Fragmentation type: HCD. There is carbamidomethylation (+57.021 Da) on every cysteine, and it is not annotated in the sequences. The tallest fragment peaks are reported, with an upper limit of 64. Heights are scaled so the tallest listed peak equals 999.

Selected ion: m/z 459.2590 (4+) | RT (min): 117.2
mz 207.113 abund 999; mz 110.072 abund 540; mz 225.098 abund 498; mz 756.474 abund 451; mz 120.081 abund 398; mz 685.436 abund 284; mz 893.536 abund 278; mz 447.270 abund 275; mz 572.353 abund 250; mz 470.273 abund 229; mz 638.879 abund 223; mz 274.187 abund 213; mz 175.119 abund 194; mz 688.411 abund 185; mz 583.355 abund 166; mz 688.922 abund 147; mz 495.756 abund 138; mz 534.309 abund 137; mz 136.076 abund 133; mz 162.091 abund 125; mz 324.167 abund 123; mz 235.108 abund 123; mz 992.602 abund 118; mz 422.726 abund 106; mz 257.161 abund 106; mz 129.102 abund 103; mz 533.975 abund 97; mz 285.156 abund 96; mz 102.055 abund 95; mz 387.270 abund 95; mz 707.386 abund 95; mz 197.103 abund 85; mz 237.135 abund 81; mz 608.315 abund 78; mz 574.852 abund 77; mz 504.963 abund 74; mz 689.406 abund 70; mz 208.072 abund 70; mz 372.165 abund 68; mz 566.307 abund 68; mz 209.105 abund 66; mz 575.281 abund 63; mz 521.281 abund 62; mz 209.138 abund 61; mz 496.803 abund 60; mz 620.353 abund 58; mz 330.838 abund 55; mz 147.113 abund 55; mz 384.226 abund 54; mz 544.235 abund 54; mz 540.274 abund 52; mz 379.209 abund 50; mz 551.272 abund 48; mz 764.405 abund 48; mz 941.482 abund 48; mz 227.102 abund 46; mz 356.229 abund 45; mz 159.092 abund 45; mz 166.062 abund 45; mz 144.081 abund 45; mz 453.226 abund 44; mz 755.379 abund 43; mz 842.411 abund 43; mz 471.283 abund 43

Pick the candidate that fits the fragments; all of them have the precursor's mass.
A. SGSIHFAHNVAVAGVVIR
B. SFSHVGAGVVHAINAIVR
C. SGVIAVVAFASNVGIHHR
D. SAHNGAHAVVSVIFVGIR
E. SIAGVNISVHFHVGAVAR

Candidate B. b and y ions with a match: 2 for A, 18 for B, 2 for C, 1 for D and 2 for E.

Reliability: high
Fragment matches: 110.072 -> immonium H, 120.081 -> immonium F, 175.119 -> y1, 197.103 -> internal SH-CO, 207.113 -> a2, 209.105 -> internal HA, 209.138 -> internal HV-CO, 225.098 -> internal SH, 235.108 -> b2, 237.135 -> internal HV, 257.161 -> y2-NH3, 274.187 -> y2, 285.156 -> internal VGAG, 324.167 -> internal SHV, 372.165 -> internal FSH, 387.270 -> y3, 447.270 -> y8 2+, 496.803 -> y9 2+, 504.963 -> y15 3+, 533.975 -> y16 3+, 534.309 -> y16 3+ isotope, 572.353 -> y5, 574.852 -> y11 2+, 638.879 -> y13 2+, 685.436 -> y6, 688.411 -> y14 2+, 756.474 -> y7, 842.411 -> b9, 893.536 -> y8, 941.482 -> b10, 992.602 -> y9